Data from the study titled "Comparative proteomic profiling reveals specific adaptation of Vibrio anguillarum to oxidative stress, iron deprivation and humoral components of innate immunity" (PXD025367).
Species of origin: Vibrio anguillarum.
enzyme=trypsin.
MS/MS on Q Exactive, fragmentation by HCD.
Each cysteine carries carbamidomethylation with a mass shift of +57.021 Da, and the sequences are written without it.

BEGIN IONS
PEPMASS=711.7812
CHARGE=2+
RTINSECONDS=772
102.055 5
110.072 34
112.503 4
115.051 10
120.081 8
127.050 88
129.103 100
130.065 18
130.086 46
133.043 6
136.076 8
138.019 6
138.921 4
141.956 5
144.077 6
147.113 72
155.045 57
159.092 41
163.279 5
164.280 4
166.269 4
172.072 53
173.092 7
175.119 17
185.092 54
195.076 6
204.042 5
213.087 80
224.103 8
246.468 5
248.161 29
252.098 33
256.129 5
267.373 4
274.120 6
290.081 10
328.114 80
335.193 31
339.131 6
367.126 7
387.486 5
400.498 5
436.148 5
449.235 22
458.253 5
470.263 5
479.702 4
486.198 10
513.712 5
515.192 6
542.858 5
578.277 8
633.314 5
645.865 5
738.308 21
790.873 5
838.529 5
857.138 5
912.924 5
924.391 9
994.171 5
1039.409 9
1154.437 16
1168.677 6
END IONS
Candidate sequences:
1. GNPDDWCENSTK, very likely, 90%
Mods: only the fixed ones
Elemental formula: C57H83N17O24S
Monoisotopic mass: 1421.5518 Da
Matched intensity: 56%
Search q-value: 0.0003
Taxon: Vibrio anguillarum
Precursor neutral mass: 1421.548 Da
Order not shown by the fragments: G1-N2
Identified fragments: y1 147.11, y2 248.16, y3 335.19, y4 449.24, y5 578.28, y6 738.31, y7 924.39, y8 1039.41, y9 1154.44, b2 172.07, y1-H2O 129.10, y1-NH3 130.09, b2-NH3 155.05, b3-NH3 252.10, b4-NH3 367.13, a2 144.08, PDD internal 328.11, imm(E) 102.06, imm(C(cam)) 133.04, imm(W) 159.09